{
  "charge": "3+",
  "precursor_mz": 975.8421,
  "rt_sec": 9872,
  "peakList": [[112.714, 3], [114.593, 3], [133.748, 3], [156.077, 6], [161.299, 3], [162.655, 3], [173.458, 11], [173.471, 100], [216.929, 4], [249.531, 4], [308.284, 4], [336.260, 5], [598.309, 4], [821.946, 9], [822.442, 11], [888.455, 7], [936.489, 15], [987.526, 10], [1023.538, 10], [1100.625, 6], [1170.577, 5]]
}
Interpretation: RNELFLDVLESVNLLM(ox)SPQGQVLSAH (prob. 90%)
PTMs: oxidation on M16
Monoisotopic mass: 2924.5066 Da
Mass error: -0.7 ppm
Matched intensity: 35%
Bond coverage: 8 of 25
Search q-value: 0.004
Precursor neutral mass: 2924.504 Da
Stretches of unproven order: R1-D7, E10-L14, P18-A25
Annotation: 156.077: y1, 821.946: b14²⁺, 822.442: b14²⁺ M+1, 888.455: b7, 936.489: y9, 987.526: b8, 1023.538: y10, 1100.625: b9, 1170.577: y11

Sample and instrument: Organism: Homo sapiens. The protease used was trypsin. MS instrument: Orbitrap Fusion.